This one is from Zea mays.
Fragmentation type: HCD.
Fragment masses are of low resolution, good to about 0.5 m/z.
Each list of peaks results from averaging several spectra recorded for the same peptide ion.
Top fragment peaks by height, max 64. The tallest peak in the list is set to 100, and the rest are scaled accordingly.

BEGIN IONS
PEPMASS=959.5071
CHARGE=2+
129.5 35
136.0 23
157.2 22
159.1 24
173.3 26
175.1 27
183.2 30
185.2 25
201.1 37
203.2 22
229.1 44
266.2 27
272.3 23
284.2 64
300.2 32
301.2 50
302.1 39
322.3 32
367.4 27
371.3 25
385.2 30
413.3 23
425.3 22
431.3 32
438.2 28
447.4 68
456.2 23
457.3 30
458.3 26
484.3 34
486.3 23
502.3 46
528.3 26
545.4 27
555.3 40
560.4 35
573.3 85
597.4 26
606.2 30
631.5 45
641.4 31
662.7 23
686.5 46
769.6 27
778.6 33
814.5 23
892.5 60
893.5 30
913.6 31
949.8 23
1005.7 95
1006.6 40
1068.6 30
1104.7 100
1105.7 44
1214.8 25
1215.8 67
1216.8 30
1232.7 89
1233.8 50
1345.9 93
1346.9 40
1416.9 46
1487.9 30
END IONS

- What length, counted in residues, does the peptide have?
  It contains 17 residues.

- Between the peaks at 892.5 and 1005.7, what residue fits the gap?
  The residue mass of leucine or isoleucine (L/I) is 113.1, which matches the gap of 113.2.

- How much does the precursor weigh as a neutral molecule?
  Mass (neutral) 1917.000 Da, computed as (m/z − 1.00728) × 2.

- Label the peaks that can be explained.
  447.4  y3 +YHK
560.4  y4 +I
631.5  y5 +A
778.6  y6 +F
892.5  y7 +N
1005.7  y8 +L
1104.7  y9 +V
1232.7  y10 +Q
1345.9  y11 +L
1416.9  y12 +A
1487.9  y13 +A
203.2  b2 +SD
431.3  b4 +VE
502.3  b5 +A
573.3  b6 +A
686.5  b7 +L
814.5  b8 +Q
913.6  b9 +V
266.2  y2-H2O
185.2  b2-H2O
413.3  b4-H2O
484.3  b5-H2O
555.3  b6-H2O
175.1  a2
545.4  a6
284.2  y2 or b3-H2O
136.0  Imm-Y
893.5  y7 isotope
1006.6  y8 isotope
1105.7  y9 isotope
1233.8  y10 isotope
1346.9  y11 isotope

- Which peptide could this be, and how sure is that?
  #1 SDVEAALQVLNFAIYHK: 99%